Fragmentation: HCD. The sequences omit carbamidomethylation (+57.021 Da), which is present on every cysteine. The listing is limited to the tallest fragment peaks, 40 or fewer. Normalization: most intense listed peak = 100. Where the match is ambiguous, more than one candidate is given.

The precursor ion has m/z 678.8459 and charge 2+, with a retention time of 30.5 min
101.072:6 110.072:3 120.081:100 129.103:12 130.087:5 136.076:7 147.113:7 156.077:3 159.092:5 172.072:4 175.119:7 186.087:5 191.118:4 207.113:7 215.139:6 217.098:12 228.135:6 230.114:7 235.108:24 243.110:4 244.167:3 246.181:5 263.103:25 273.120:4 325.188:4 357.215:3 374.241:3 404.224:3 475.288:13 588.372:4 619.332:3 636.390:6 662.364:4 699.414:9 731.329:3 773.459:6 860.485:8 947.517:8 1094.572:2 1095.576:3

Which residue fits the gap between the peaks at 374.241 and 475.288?
A residue mass of 101.048, that of threonine (T), matches the observed gap of 101.047.

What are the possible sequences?
FDFSSGQITQVK
Certainty: 99%

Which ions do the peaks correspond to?
120.081 imm(F)
263.103 b2
235.108 a2
475.288 y4
129.103 y1-H2O
947.517 y9
860.485 y8
147.113 y1
230.114 internal-TQ
215.139 internal-IT
101.072 imm(Q)
773.459 y7
228.135 internal-QV
130.087 y1-NH3
246.181 y2
186.087 internal-GQ
588.372 y5
273.120 internal-SGQ
357.215 y3-NH3
374.241 y3

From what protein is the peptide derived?
Exportin-1 (XPO1, O14980), residues 179 to 190.

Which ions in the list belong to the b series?
b2.

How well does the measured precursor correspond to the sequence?
Calculated m/z: 678.8433; error: +3.8 ppm.

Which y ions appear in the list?
y1, y2, y3, y4, y5, y7, y8 and y9.